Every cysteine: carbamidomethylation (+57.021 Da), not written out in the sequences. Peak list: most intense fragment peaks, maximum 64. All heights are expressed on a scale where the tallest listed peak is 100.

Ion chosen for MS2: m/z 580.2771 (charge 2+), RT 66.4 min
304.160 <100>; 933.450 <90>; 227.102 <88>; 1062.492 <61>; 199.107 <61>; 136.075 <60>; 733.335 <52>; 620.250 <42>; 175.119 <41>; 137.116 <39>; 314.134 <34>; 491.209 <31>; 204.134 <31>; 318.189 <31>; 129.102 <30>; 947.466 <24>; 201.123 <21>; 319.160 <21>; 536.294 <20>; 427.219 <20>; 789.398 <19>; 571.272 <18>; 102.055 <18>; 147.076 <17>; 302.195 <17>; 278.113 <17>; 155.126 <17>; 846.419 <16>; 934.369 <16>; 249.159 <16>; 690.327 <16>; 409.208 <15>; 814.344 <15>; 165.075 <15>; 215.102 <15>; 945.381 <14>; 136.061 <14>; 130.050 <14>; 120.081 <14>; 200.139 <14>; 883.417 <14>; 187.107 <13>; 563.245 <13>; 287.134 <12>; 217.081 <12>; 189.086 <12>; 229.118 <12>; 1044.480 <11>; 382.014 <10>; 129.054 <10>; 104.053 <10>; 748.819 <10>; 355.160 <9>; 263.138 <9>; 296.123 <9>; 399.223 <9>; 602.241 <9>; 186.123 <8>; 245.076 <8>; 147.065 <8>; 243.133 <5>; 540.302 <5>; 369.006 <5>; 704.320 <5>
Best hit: PESLLEGDDGK, firm, 99%
PTMs: none
Error: -0.7 ppm
Share of listed intensity explained: 51%
Stretches of unproven order: G7-D8, G10-K11
Fragment matches: 102.055 imm. E, 129.102 y1-H2O, 186.123 y2-H2O, 187.107 y2-NH3, 189.086 internal ES-CO, 199.107 a2, 201.123 internal SL, 204.134 y2, 217.081 internal ES, 227.102 b2, 243.133 internal LE, 296.123 b3-H2O, 314.134 b3, 319.160 y3, 399.223 a4, 409.208 b4-H2O, 427.219 b4, 491.209 y5, 540.302 b5, 571.272 p-H2O²⁺, 602.241 y6-H2O, 620.250 y6, 733.335 y7, 846.419 y8, 933.450 y9, 1044.480 y10-H2O, 1062.492 y10

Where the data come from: The sample is from Homo sapiens. The sample: material: cells; strain: 143B.TK- and its rho0 derivative (mixed); method: SILAC labelling, Q Exactive; silac mix: rho0 cells versus parental 143B.TK- cells; fraction: pH 3. Fragmentation was carried out by HCD.